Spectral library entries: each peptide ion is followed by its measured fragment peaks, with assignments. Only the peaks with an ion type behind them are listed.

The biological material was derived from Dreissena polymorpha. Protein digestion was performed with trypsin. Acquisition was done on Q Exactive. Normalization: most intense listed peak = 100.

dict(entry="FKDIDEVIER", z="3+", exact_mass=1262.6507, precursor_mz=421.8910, ions={102.055: (21, "immonium E"), 112.087: (5, "immonium R-17"), 120.081: (71, "immonium F"), 158.092: (6, "y1-17"), 175.119: (76, "y1"), 201.123: (20, "DI-28 internal"), 209.126: (6, "y3^2+"), 215.139: (5, "IE-28 internal"), 229.118: (4, "DI internal"), 243.134: (6, "IE internal"), 244.129: (5, "b4-17^2+"), 245.076: (5, "DE internal"), 276.170: (12, "b2"), 286.151: (5, "y2-18"), 287.134: (6, "y2-17"), 304.161: (49, "y2"), 344.147: (4, "DID internal"), 391.199: (11, "b3"), 400.218: (5, "y3-17"), 417.245: (100, "y3"), 473.186: (4, "DIDE internal"), 504.281: (5, "b4"), 516.312: (26, "y4"), 619.306: (5, "b5"), 627.340: (6, "y5-18"), 748.354: (4, "b6")})
Probability correct: 0.98

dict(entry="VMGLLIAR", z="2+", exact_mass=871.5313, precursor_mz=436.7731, ions={72.081: (63, "immonium V"), 86.097: (23, "immonium L/I"), 104.053: (16, "immonium M"), 143.118: (3, "GL-28 internal"), 171.113: (3, "GL internal"), 175.119: (23, "y1"), 189.070: (5, "MG internal"), 199.181: (2, "LL-28 internal"), 203.121: (78, "a2"), 227.175: (2, "LL internal"), 229.130: (6, "y2-17"), 231.115: (13, "b2"), 246.157: (5, "y2"), 284.196: (15, "GLL internal"), 288.137: (14, "b3"), 302.153: (5, "MGL internal"), 342.214: (4, "y3-17"), 359.239: (12, "y3"), 387.241: (2, "y7^2+"), 397.281: (2, "GLLI internal"), 415.236: (4, "MGLL internal"), 455.298: (2, "y4-17"), 472.324: (28, "y4"), 585.411: (7, "y5"), 642.429: (100, "y6"), 773.468: (15, "y7")})
Probability correct: 0.99

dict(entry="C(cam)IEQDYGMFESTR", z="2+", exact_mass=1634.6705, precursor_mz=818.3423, ions={120.081: (12, "immonium F"), 133.043: (14, "a1"), 136.076: (12, "immonium Y"), 175.119: (20, "y1"), 246.127: (100, "a2"), 274.122: (26, "b2"), 363.198: (12, "y3"), 403.164: (12, "b3"), 492.238: (9, "y4"), 639.308: (14, "y5"), 827.368: (25, "y7"), 990.436: (39, "y8"), 1105.460: (25, "y9"), 1216.495: (10, "y10-17"), 1344.556: (9, "y11-18"), 1362.565: (37, "y11")})
Probability correct: 0.99

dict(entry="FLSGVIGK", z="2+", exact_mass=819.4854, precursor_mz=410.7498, ions={72.081: (14, "immonium V"), 84.082: (5, "immonium K-17"), 86.097: (100, "immonium L/I"), 120.081: (82, "immonium F"), 129.102: (10, "y1-18"), 130.086: (4, "y1-17"), 147.113: (9, "y1"), 185.165: (23, "VI-28 internal"), 186.123: (1, "y2-18"), 201.123: (1, "LS internal"), 204.134: (20, "y2"), 213.160: (5, "VI internal"), 233.164: (34, "a2"), 244.129: (17, "SGV internal"), 261.159: (4, "b2"), 317.217: (13, "y3"), 357.212: (3, "LSGV internal"), 473.305: (3, "y5"), 560.339: (20, "y6"), 673.429: (2, "y7")})
Probability correct: 0.99